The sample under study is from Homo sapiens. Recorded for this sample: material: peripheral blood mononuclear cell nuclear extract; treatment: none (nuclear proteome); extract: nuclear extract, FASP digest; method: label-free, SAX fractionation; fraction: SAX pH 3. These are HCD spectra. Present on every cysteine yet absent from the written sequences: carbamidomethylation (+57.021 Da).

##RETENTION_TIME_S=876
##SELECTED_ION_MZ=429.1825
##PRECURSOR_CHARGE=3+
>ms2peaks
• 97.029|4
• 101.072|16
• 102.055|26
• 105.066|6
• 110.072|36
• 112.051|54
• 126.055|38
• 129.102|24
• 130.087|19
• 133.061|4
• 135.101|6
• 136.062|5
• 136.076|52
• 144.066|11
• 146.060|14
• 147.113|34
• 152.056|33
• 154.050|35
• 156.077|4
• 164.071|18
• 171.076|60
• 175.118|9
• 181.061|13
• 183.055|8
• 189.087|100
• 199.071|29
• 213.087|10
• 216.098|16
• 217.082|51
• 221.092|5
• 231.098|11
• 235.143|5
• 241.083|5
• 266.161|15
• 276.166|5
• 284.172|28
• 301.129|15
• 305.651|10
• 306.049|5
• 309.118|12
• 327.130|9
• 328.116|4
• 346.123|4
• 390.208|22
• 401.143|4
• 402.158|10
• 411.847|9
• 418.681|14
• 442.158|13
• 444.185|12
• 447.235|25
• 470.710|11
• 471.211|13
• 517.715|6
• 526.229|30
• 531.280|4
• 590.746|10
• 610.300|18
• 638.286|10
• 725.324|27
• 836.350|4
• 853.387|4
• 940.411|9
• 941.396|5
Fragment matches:
147.113: y1 +K
284.172: y2 +H
447.235: y3 +Y
610.300: y4 +Y
305.651: y4^2
725.324: y5 +D
853.387: y6 +Q
940.411: y7 +S
470.710: y7^2
217.082: b2 +SE
346.123: b3 +E
129.102: y1-18
130.087: y1-17
266.161: y2-18
836.350: y6-17
418.681: y6-17^2
526.229: y8-18^2
590.746: y9-18^2
199.071: b2-18
328.116: b3-18
189.087: a2
216.098: SQ internal
301.129: YH internal
442.158: DYY internal
101.072: imm Q
102.055: imm E
110.072: imm H
136.076: imm Y
Rank 1: SEESQDYYHK (0.99)
Molecular formula: C55H76N14O22
Theoretical neutral mass: 1284.5259 Da
Bonds covered: 8 of 9
Protein: E1A-binding protein p400 (EP400, Q96L91)
Protein positions: 1282-1291
Species: Homo sapiens
Precursor neutral mass: 1284.526 Da